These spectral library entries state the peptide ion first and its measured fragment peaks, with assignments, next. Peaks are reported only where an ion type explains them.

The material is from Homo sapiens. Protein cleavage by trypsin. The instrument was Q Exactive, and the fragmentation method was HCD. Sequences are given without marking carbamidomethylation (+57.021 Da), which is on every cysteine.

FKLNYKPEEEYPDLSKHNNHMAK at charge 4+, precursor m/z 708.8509
x=120.081 y=16 = imm F;
x=129.102 y=100 = y1-H2O;
x=136.076 y=9 = imm Y;
x=147.113 y=6 = y1;
x=200.139 y=4 = y2-H2O;
x=213.087 y=4 = int. PD;
x=218.150 y=7 = y2;
x=227.103 y=4 = int. PE;
x=228.134 y=13 = int. LN;
x=276.171 y=14 = b2;
x=292.165 y=10 = int. YK;
x=349.190 y=6 = y3;
x=356.145 y=4 = int. PEE;
x=389.254 y=6 = b3;
x=391.197 y=5 = int. LNY;
x=426.200 y=8 = y7(2+);
x=485.187 y=5 = int. PEEE;
x=590.305 y=10 = y10(2+);
x=648.251 y=5 = int. PEEEY;
x=672.082 y=4 = y22(4+);
x=672.332 y=7 = y22(4+) 13C;
x=672.583 y=7 = y22(4+) 13C2;
x=680.313 y=5 = y17(3+);
x=696.345 y=18 = y12(2+);
x=714.334 y=7 = y6;
x=777.877 y=6 = y13(2+);
x=815.380 y=6 = y20(3+);
x=851.393 y=13 = y7;
x=853.074 y=16 = y21(3+);
x=906.920 y=4 = y15(2+);
x=1010.959 y=4 = y17-H2O(2+);
x=1011.459 y=7 = y17-NH3(2+);
x=1019.966 y=33 = y17(2+);
x=1066.519 y=5 = y9;
x=1391.685 y=8 = y12
Confidence in the match: secure

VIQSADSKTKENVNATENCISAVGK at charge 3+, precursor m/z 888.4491
x=101.071 y=30 = imm Q;
x=129.102 y=18 = y1-H2O;
x=185.165 y=100 = a2;
x=204.134 y=45 = y2;
x=213.160 y=39 = b2;
x=242.150 y=13 = int. IQ;
x=303.203 y=20 = y3;
x=341.218 y=27 = b3;
x=374.239 y=14 = y4;
x=461.271 y=31 = y5;
x=848.429 y=26 = y8;
x=977.471 y=24 = y9;
x=1025.509 y=18 = y19(2+);
x=1045.490 y=14 = b19(2+);
x=1078.518 y=42 = y10;
x=1083.028 y=16 = y20(2+);
x=1118.547 y=14 = y21(2+);
x=1149.556 y=26 = y11;
x=1153.553 y=16 = y22-NH3(2+);
x=1162.062 y=40 = y22(2+);
x=1217.581 y=35 = y23-NH3(2+);
x=1226.093 y=17 = y23(2+);
x=1263.599 y=42 = y12
Confidence in the match: secure